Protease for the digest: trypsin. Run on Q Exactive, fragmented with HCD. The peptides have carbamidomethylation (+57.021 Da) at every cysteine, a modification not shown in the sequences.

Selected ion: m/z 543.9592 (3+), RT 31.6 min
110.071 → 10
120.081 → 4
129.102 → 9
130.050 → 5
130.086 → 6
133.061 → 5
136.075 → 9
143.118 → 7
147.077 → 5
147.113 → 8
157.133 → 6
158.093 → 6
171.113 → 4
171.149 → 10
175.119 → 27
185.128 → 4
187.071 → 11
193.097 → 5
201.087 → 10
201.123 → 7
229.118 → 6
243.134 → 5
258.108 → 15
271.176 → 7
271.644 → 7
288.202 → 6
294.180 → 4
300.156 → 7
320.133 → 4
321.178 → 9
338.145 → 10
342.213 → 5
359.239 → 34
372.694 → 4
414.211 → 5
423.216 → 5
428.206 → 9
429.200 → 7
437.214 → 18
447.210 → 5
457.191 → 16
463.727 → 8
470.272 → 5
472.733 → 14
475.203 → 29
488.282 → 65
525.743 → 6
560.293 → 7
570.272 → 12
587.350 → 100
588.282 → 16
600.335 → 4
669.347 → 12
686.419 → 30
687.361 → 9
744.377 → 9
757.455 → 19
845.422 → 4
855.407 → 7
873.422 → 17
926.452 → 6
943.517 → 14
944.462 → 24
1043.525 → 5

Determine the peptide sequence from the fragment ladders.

A neutral mass of 1628.856 Da follows from the precursor at m/z 543.9592 with charge 3+.

y ions, from the C-terminus, starting at water plus a proton (19.018):
y1 175.119: +156.101 = R
y2 288.202: +113.083 = L/I
y3 359.239: +71.037 = A
y4 488.282: +129.043 = E
y5 587.350: +99.068 = V
y6 686.419: +99.069 = V
y7 757.455: +71.036 = A
y? 943.517: +186.062 = a mass that would fit W, or A + D, or E + G
Intact peptide (MH+) less the final y ion: 686.35 = an unread stretch

For the b series, read from the N-terminus and start from a proton (1.007):
b2 201.087: +200.080 = a mass that would fit A + E
b3 338.145: +137.058 = H
b4 475.203: +137.058 = H
b5 588.282: +113.079 = L/I
b6 687.361: +99.079 = V
b7 744.377: +57.016 = G
b8 873.422: +129.045 = E
b9 944.462: +71.040 = A
b10 1043.525: +99.063 = V

These steps get as far as [200.080 Da]HHLVGEAVVEALR, leaving the gaps open. Read L as L or I.

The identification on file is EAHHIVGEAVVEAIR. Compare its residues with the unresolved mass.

200.080: EA, 200.080 by calculation
The whole peptide comes to 1628.863 Da, against 1628.856 measured.

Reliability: 90%
Marked peaks: 587.350 y5+, 488.282 y4+, 359.239 y3+, 686.419 y6+, 475.203 b4+, 175.119 y1+, 944.462 b9+, 757.455 y7+, 437.214 b8++, 873.422 b8+, 457.191 b4-H2O+, 588.282 b5+, 258.108 internal-GEA, 472.733 b9++, 943.517 y9+, 570.272 b5-H2O+, 669.347 b6-H2O+, 187.071 internal-GE, 338.145 b3+, 110.071 immonium H, 201.087 b2+, 687.361 b6+, 428.206 b8-H2O++, 744.377 b7+, 463.727 b9-H2O++, 855.407 b8-H2O+, 560.293 a5+, 300.156 internal-EAV, 201.123 internal-VE-CO, 271.176 y2-NH3+, 143.118 internal-AV-CO, 288.202 y2+, 926.452 b9-H2O+, 229.118 internal-VE, 158.093 y1-NH3+, 157.133 internal-AI-CO, 447.210 a4+, 470.272 y4-H2O+, 342.213 y3-NH3+, 1043.525 b10+, 171.113 internal-AV, 372.694 b7++, 320.133 b3-H2O+, 845.422 a8+, 185.128 internal-AI, 294.180 y5++